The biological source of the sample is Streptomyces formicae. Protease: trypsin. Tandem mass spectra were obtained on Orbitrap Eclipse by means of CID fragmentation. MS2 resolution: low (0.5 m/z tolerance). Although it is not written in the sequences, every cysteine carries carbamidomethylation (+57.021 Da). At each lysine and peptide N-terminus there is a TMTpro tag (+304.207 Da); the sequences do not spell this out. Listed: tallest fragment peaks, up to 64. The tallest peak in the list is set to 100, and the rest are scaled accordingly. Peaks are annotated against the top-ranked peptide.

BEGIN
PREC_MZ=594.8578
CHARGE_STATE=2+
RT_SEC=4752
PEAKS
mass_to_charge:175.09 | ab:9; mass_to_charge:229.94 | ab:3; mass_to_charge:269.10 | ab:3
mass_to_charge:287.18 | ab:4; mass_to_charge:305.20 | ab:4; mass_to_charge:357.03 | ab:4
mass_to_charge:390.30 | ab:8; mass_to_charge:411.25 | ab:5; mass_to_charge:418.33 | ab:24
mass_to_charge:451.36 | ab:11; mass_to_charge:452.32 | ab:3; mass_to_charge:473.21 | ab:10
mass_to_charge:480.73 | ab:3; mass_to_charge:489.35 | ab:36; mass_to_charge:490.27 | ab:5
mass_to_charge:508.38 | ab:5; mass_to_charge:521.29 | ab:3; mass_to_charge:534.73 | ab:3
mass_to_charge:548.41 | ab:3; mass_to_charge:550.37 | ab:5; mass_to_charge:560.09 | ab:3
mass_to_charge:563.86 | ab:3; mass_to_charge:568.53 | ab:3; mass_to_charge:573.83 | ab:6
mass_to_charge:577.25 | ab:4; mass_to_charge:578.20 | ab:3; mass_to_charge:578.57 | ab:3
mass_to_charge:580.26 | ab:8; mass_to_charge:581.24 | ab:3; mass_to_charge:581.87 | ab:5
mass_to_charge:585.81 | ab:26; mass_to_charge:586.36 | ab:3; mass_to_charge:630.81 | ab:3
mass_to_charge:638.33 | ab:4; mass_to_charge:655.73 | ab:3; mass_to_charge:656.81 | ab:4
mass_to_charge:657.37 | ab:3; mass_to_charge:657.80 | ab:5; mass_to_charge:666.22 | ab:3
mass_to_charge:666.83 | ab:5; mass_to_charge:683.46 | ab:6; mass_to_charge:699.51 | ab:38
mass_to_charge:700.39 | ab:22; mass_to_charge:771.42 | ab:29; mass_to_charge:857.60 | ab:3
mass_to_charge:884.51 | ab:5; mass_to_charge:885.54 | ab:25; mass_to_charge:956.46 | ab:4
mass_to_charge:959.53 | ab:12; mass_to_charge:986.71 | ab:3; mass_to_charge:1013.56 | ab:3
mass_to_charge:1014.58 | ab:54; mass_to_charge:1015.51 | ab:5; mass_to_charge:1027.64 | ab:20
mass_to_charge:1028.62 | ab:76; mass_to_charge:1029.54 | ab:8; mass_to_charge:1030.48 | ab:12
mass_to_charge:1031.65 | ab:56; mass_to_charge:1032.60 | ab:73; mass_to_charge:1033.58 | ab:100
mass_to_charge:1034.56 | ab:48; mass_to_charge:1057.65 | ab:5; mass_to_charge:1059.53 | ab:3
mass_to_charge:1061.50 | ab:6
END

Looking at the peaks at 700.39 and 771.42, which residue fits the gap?
Subtraction gives 71.03, which matches the residue mass of alanine (A) (71.04).

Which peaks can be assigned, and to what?
1014.58 = b6, 699.51 = b4, 489.35 = b2, 771.42 = y6, 585.81 = parent-18^2, 885.54 = b5, 418.33 = b1, 700.39 = y5, 473.21 = y3-17, 175.09 = y1, 390.30 = a1, 1015.51 = b6 iso1, 490.27 = y3, 287.18 = y2-17, 568.53 = b3-18, 857.60 = a5

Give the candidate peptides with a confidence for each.
LAPLWER (98%)

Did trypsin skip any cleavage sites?
There are none.

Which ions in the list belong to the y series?
y1, y3, y5 and y6.

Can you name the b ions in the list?
b1, b2, b4, b5 and b6.

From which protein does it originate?
Nitroreductase (KY5_0736, A0A291Q2R2), residues 69 to 75.